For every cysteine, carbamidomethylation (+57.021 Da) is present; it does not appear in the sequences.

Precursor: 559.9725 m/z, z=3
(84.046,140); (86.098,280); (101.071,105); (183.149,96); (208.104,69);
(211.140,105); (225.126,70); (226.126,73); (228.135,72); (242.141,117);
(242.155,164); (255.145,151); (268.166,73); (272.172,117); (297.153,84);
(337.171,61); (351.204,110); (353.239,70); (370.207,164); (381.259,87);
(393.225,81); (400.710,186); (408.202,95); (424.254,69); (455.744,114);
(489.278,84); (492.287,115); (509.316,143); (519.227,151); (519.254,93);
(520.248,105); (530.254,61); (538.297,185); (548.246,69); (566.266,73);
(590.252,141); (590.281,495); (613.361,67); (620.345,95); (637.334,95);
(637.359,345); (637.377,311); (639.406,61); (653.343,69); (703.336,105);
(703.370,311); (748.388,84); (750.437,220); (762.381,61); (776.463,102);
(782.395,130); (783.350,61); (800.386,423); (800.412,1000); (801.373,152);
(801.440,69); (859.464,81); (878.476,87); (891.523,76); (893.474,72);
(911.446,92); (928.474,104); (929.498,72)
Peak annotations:
  272.17 y_2 +PR
  519.23 y_4 +SC
  590.28 y_5 +A
  703.37 y_6 +L
  800.41 y_7 +P
  400.71 y_7++
  928.47 y_8 +Q
  242.16 b_2 +LQ
  370.21 b_3 +Q
  538.30 b_5 +PA
  637.36 b_6 +V
  750.44 b_7 +L
  255.15 y_2-NH3
  782.40 y_7-H2O
  911.45 y_8-NH3
  225.13 b_2-NH3
  620.35 b_6-NH3
  268.17 internal-PAV
  84.05 imm(Q-NH3)
  86.10 imm(L/I)
  101.07 imm(Q)
ID: LQQPAVLQPLASCPR
Confidence: 0.99
PTMs: only the fixed ones
Theoretical neutral mass: 1676.9032 Da
Matched intensity: 52%
Cleavages seen: 10 of 14
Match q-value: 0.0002
Protein match: Geranylgeranyl transferase type-2 subunit alpha (RABGGTA, Q92696)
Organism: Homo sapiens
Neutral mass: 1676.896 Da
Residues the ladder does not order: L1-Q2, P4-A5, S12-C13, P14-R15

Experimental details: The material is from Homo sapiens. Deep one-shot shotgun proteome profiling of an adult human dermal fibroblast cell line using a two-meter monolithic silica C18 capillary column without prefractionation. Triplicate measurements were merged to build a customised protein database for a project on iPS cells. Peptides were generated by digestion with trypsin. Acquired on TripleTOF 5600.